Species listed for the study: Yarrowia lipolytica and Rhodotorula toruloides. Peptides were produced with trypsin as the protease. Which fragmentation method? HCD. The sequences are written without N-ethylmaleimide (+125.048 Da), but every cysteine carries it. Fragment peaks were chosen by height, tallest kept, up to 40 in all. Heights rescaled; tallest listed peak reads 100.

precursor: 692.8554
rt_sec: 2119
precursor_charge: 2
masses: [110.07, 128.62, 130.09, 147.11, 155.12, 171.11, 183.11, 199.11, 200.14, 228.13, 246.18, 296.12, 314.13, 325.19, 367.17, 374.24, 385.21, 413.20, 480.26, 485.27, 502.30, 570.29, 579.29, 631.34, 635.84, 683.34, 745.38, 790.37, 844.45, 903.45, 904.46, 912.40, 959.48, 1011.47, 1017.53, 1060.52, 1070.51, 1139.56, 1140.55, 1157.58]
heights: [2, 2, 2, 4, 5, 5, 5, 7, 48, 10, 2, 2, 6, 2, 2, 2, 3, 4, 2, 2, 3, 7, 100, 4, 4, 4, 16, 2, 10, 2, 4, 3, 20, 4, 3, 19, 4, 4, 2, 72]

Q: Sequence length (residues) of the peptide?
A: Residue count: 12.

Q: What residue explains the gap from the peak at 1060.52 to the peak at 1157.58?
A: The peaks are 97.06 apart, matching proline (P) with residue mass 97.05.

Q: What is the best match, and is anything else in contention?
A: NLPTDVNEQQVK
Probability: 0.99

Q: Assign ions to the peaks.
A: 130.09 -> y1-NH3 | 147.11 -> y1 | 171.11 -> internal PT-CO | 199.11 -> internal PT | 200.14 -> a2 | 228.13 -> b2 | 246.18 -> y2 | 296.12 -> internal PTD-H2O | 314.13 -> internal PTD | 325.19 -> b3 | 374.24 -> y3 | 413.20 -> internal PTDV | 485.27 -> y4-NH3 | 502.30 -> y4 | 570.29 -> y10-H2O^2+ | 579.29 -> y10^2+ | 631.34 -> y5 | 635.84 -> y11^2+ | 745.38 -> y6 | 844.45 -> y7 | 959.48 -> y8 | 1011.47 -> b9 | 1060.52 -> y9 | 1139.56 -> y10-H2O | 1140.55 -> y10-NH3 | 1157.58 -> y10

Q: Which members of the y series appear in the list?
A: y1, y2, y3, y4, y5, y6, y7, y8, y9, y10 and y11.

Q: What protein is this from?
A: THO complex subunit 4 (Rt10032_c23g6653, A0A511KRW5, Rhodotorula toruloides), residues 64 to 75; number of other genes with the same peptide: 2.

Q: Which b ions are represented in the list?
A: b2, b3 and b9.